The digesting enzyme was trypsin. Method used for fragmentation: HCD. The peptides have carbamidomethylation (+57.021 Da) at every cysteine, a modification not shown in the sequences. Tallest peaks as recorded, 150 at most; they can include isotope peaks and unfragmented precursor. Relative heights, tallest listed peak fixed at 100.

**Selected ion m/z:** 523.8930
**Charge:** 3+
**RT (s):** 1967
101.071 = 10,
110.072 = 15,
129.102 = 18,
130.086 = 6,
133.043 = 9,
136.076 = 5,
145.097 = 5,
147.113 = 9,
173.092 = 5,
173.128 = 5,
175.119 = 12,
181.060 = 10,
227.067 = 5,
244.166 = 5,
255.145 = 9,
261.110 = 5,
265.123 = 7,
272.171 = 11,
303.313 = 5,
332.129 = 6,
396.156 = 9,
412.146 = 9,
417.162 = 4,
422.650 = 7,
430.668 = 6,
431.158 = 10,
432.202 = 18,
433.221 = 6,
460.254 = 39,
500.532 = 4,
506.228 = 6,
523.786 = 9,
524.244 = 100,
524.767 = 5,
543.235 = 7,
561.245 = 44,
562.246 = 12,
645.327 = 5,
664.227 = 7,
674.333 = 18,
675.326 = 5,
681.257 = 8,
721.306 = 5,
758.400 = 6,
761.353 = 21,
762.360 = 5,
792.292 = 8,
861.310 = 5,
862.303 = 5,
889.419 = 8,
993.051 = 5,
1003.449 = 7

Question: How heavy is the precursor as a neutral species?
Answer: Multiplying (m/z − 1.00728) by 3 gives a neutral mass of 1568.657 Da.

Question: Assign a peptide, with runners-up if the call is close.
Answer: QDADHNQSIECPR
Confidence: very high

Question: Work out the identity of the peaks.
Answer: 101.071 a1 | 110.072 imm. H | 133.043 imm. C(cam) | 175.119 y1 | 227.067 b2-NH3 | 255.145 y2-NH3 | 272.171 y2 | 332.129 b6-H2O²⁺ | 396.156 b7-H2O²⁺ | 412.146 b4-H2O | 432.202 y3 | 543.235 y4-H2O | 561.245 y4 | 562.246 y4 iso1 | 664.227 b6-NH3 | 674.333 y5 | 681.257 b6 | 721.306 y12²⁺ | 761.353 y6 | 762.360 y6 iso1 | 792.292 b7-NH3 | 889.419 y7

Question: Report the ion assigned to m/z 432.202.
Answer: At m/z 432.202: y3, corresponding to the last 3 residues (CPR), charge 1+.

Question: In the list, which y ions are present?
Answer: y1, y2, y3, y4, y5, y6, y7 and y12.